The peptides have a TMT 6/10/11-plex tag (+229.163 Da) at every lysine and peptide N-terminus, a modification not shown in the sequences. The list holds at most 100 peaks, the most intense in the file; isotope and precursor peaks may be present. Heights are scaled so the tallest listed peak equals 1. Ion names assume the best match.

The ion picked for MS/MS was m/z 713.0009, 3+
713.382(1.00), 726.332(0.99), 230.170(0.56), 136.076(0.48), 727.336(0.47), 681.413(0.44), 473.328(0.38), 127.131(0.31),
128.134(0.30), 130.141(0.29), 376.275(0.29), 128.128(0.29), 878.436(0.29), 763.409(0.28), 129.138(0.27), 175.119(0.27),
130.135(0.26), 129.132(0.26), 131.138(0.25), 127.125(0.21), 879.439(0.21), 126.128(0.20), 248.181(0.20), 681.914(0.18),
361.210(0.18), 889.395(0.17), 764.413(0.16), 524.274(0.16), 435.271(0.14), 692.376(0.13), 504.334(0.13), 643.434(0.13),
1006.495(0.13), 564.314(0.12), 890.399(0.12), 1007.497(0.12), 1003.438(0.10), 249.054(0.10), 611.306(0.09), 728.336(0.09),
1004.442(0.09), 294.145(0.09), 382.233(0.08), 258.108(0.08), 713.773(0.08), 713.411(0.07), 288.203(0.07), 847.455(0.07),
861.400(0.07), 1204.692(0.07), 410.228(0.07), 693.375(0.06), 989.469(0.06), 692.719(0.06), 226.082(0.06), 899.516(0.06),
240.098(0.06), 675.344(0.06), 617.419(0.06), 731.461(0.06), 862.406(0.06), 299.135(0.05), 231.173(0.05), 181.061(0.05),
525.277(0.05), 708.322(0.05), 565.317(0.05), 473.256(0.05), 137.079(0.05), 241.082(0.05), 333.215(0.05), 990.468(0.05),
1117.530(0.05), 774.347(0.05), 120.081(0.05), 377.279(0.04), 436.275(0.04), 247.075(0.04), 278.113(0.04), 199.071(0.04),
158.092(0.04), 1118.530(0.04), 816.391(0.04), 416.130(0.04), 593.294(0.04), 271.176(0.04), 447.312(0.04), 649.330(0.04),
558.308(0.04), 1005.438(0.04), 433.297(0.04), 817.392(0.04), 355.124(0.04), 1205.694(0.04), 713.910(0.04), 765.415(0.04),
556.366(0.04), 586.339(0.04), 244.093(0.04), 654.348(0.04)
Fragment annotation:
- F immonium, 120.081
- reporter, 126.128
- reporter, 127.125
- reporter, 127.131
- reporter, 128.128
- reporter, 128.134
- reporter, 129.132
- reporter, 129.138
- reporter, 130.135
- reporter, 130.141
- reporter, 131.138
- Y immonium, 136.076
- Y immonium iso1, 137.079
- y(1)-NH3+, 158.092
- y(1)+, 175.119
- whole tag, 230.170
- whole tag iso1, 231.173
- internal QE-H2O, 240.098
- internal QD, 244.093
- internal QE, 258.108
- y(2)-NH3+, 271.176
- internal YN, 278.113
- y(2)+, 288.203
- a(1)+, 333.215
- b(1)+, 361.210
- y(3)+, 435.271
- y(3)+ iso1, 436.275
- b(2)+, 524.274
- b(2)+ iso1, 525.277
- y(4)+, 564.314
- y(4)+ iso1, 565.317
- b(3)-H2O+, 593.294
- b(3)+, 611.306
- y(5)-NH3+, 675.344
- y(5)+, 692.376
- y(5)+ iso1, 693.375
- b(4)-H2O+, 708.322
- b(4)+, 726.332
- b(4)+ iso1, 727.336
- b(4)+ iso2, 728.336
- y(6)+, 763.409
- y(6)+ iso1, 764.413
- y(6)+ iso2, 765.415
- a(5)+, 861.400
- a(5)+ iso1, 862.406
- y(7)+, 878.436
- y(7)+ iso1, 879.439
- b(5)+, 889.395
- b(5)+ iso1, 890.399
- y(8)-NH3+, 989.469
- y(8)-NH3+ iso1, 990.468
- b(6)+, 1003.438
- b(6)+ iso1, 1004.442
- b(6)+ iso2, 1005.438
- y(8)+, 1006.495
- y(8)+ iso1, 1007.497
- y(9)-NH3+, 1117.530
- y(9)-NH3+ iso1, 1118.530
Match: MYSDYNQQDAQEFLR
Certainty: 99%
PTMs: only the fixed ones
Molecular formula: C90[13C]4H138N23[15N]O31S
Error: +1.1 ppm
Explained intensity: 67%
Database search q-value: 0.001
Protein's organism: Drosophila melanogaster
Precursor neutral mass: 2135.981 Da

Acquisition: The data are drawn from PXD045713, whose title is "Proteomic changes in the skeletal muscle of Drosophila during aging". The specimen is from Drosophila melanogaster. The sample: run type: fraction series; strain: w1118; material: thorax (skeletal muscle), male; mixed conditions: age 1 week and 8 weeks; fraction: 12. The protease here was trypsin. MS/MS on Orbitrap Fusion, fragmentation by HCD.